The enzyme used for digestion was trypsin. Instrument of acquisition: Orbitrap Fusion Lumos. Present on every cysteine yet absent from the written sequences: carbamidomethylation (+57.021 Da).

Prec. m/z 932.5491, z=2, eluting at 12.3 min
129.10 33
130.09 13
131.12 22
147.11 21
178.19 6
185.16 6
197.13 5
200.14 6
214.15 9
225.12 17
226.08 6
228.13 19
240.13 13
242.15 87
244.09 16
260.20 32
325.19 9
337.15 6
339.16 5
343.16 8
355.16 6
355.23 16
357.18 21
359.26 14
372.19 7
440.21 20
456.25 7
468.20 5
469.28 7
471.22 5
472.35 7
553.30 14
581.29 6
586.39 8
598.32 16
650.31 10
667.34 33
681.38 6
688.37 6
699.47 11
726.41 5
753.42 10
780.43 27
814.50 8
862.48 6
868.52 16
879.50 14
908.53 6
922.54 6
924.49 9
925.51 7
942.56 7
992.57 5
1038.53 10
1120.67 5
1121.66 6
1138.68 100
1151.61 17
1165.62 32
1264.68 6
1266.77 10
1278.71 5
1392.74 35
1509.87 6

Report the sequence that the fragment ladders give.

Converting the precursor at m/z 932.5491 (2+) to neutral mass gives 1863.084 Da.

y series, read from the C-terminus, beginning at water plus a proton (19.018):
y1 147.11: +128.09 = K
y2 260.20: +113.09 = L/I
y3 359.26: +99.06 = V
y4 472.35: +113.09 = L/I
y5 586.39: +114.04 = N
y6 699.47: +113.08 = L/I
y7 814.50: +115.03 = D
y8 942.56: +128.06 = Q
y10 1138.68: +196.12 = a gap (could be P + V, in either order)
y11 1266.77: +128.09 = K
y13 1509.87: +243.10 = a gap (could be D + Q, or E + N, or G + W, in either order)
Whole peptide (MH+) minus the last y ion: 354.22 = an unresolved gap

The b-ion series, read from the N-terminus, with a start of 1.007 (one proton):
b2 242.15: +241.14 = a gap (could be L/I + Q, in either order)
b3 355.23: +113.08 = L/I
b4 469.28: +114.05 = N
b5 598.32: +129.04 = E
b? 922.54: +324.22 = an unresolved gap
b? 1165.62: +243.08 = a gap (could be D + Q, or E + N, in either order)
b? 1278.71: +113.09 = L/I
b? 1392.74: +114.03 = N

Partial sequence: <241.14>LNEK<196.12>QDLNLVLK. Read L as L or I.

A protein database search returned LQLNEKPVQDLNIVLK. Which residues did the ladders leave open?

241.14 Da is LQ, whose residues add up to 241.143.
196.12 Da is PV, whose residues add up to 196.121.
The peptide's calculated mass is 1863.083 Da.

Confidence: firm, 99%
Fragment matches:
- 129.10: y1-H2O
- 130.09: y1-NH3
- 147.11: y1
- 197.13: int. PV
- 200.14: int. LN-CO
- 214.15: a2
- 225.12: b2-NH3
- 226.08: int. NE-H2O
- 228.13: int. LN
- 242.15: b2
- 244.09: int. NE
- 260.20: y2
- 325.19: int. PVQ
- 339.16: int. LNE-H2O
- 343.16: int. VQD
- 355.23: b3
- 357.18: int. LNE
- 359.26: y3
- 372.19: int. NEK
- 440.21: int. PVQD
- 456.25: int. VQDL
- 469.28: b4
- 471.22: int. QDLN
- 472.35: y4
- 553.30: int. PVQDL
- 581.29: b5-NH3
- 586.39: y5
- 598.32: b5
- 667.34: int. PVQDLN
- 688.37: b12-NH3++
- 699.47: y6
- 753.42: b13++
- 814.50: y7
- 922.54: b8
- 942.56: y8
- 1120.67: y10-H2O
- 1121.66: y10-NH3
- 1138.68: y10
- 1165.62: b10
- 1266.77: y11
- 1278.71: b11
- 1392.74: b12
- 1509.87: y13